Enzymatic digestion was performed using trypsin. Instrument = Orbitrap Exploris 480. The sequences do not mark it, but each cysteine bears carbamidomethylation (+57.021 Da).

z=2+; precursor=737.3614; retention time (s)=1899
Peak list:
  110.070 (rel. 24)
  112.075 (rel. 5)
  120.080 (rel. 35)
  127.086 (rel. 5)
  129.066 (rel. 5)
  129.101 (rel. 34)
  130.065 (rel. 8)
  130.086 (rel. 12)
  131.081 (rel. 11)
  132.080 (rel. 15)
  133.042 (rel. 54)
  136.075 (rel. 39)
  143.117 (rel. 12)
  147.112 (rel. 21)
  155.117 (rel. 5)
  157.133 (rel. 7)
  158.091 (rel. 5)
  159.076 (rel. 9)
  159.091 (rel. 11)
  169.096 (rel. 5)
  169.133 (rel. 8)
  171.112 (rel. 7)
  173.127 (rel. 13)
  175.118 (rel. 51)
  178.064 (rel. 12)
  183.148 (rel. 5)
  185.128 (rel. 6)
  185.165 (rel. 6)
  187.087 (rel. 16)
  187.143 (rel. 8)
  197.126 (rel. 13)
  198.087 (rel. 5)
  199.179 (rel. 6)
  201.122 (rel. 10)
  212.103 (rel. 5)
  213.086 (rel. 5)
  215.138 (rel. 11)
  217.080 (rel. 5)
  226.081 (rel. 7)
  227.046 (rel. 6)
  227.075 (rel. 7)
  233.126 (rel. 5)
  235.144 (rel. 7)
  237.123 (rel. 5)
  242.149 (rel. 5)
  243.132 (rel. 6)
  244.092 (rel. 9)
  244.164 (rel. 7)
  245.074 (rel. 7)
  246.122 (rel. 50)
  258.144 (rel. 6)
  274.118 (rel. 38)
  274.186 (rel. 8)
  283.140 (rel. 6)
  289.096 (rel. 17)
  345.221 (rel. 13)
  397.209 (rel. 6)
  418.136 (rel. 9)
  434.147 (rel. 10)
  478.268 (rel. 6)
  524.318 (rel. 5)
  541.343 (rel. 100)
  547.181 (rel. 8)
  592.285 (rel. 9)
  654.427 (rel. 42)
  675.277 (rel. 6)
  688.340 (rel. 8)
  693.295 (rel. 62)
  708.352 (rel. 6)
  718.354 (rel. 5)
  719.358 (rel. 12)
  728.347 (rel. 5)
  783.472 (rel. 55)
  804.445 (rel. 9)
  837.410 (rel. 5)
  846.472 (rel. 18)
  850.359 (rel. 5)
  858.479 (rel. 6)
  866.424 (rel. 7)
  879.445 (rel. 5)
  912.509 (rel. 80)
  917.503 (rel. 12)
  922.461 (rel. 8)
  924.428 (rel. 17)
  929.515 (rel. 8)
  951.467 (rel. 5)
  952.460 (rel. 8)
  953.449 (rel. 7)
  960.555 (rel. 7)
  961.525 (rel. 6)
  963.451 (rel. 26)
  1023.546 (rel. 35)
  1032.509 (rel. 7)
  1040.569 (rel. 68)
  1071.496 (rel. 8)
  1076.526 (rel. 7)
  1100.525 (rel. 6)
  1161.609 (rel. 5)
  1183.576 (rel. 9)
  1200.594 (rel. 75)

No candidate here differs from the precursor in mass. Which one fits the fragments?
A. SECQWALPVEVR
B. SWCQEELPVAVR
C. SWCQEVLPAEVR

Choose B, SWCQEELPVAVR. Matches among the b and y ions: 5 for A, 11 for B and 9 for C.

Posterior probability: 99%
Ions assigned:
175.118 → y1
274.186 → y2
345.221 → y3
541.343 → y5
654.427 → y6
783.472 → y7
912.509 → y8
1040.569 → y9
1200.594 → y10
274.118 → b2
434.147 → b3
158.091 → y1-NH3
524.318 → y5-NH3
1023.546 → y9-NH3
1183.576 → y10-NH3
592.285 → y10-NH3 2+
246.122 → a2
728.347 → prec-H2O 2+
143.117 → internal VA-CO
169.133 → internal PV-CO
171.112 → internal VA
197.126 → internal PV
215.138 → internal EL-CO
243.132 → internal EL
289.096 → internal CQ
418.136 → internal CQE
547.181 → internal CQEE
133.042 → imm. C(cam)
159.091 → imm. W